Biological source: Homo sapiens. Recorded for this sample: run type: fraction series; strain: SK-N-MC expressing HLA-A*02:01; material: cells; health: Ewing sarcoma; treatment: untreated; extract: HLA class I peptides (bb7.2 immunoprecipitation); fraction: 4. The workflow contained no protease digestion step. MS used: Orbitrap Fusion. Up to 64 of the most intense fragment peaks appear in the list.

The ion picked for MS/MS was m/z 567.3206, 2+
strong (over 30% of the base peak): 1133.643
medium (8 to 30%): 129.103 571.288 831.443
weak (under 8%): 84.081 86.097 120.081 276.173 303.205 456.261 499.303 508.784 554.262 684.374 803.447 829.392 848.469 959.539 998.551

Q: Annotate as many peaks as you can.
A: 303.21 [y3+ +KGV], 456.26 [b4+], 571.29 [b5+ +D], 684.37 [b6+ +I], 831.44 [b7+ +F], 959.54 [b8+ +K], 508.78 [b9++ +G], 554.26 [b5-NH3+], 998.55 [b9-H2O+], 803.45 [a7+], 1133.64 [precursor+], 84.08 [K-NH3 immonium], 86.10 [L/I immonium], 120.08 [F immonium]

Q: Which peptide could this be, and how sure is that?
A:
  RLGEDIFKGV 0.99

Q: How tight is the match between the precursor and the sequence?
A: The error is +2.3 ppm relative to the theoretical m/z of 567.3193.

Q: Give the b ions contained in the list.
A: b4, b5, b6, b7, b8 and b9.

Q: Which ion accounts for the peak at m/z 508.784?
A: The signal at m/z 508.784 is annotated b9++: the first 9 residues (RLGEDIFKG), charge 2+.